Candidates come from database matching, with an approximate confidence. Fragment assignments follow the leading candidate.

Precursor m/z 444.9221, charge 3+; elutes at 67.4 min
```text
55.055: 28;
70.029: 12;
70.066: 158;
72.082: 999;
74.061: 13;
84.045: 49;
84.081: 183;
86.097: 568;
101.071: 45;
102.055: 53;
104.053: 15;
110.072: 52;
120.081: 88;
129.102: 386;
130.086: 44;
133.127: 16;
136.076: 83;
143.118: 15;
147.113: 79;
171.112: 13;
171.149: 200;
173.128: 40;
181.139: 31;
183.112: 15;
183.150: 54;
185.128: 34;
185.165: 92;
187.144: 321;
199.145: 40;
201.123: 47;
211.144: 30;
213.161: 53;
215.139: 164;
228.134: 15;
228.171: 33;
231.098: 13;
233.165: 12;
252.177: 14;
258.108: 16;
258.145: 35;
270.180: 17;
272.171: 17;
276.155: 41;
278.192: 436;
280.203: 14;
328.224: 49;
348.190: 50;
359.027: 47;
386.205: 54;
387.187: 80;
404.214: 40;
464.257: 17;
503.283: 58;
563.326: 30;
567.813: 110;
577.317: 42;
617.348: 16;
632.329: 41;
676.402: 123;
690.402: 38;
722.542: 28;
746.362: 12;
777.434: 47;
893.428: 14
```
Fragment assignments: [(72.082, "immonium V"), (74.061, "y1++"), (84.045, "immonium E-H2O"), (84.081, "immonium K-NH3"), (86.097, "immonium L/I"), (101.071, "immonium Q"), (102.055, "immonium E"), (120.081, "immonium F"), (129.102, "y1-H2O+"), (130.086, "y1-NH3+"), (147.113, "y1+"), (171.149, "a2+"), (199.145, "b2+"), (228.134, "int(VQ)"), (228.171, "int(VK)"), (258.108, "int(QE)"), (258.145, "y2-H2O+"), (276.155, "y2+"), (386.205, "y3-H2O+"), (387.187, "y3-NH3+"), (404.214, "y3+"), (503.283, "y4+"), (567.813, "y9++"), (617.348, "y10++"), (632.329, "y5+"), (746.362, "y6+"), (893.428, "y7+")]
Best match: VVKLFNEVQEK
Posterior probability: 99%
Could also be: n/a
Modifications: none
Chemical formula: C61H101N15O18
Calculated monoisotopic mass: 1331.7449 Da
Share of listed intensity explained: 59%
Backbone bonds with an ion: 9 of 10
Taxon: Homo sapiens
Stretches of unproven order: K3-L4

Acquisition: Species sampled: Homo sapiens. Proteolysis was carried out with trypsin. Spectra were acquired by HCD fragmentation.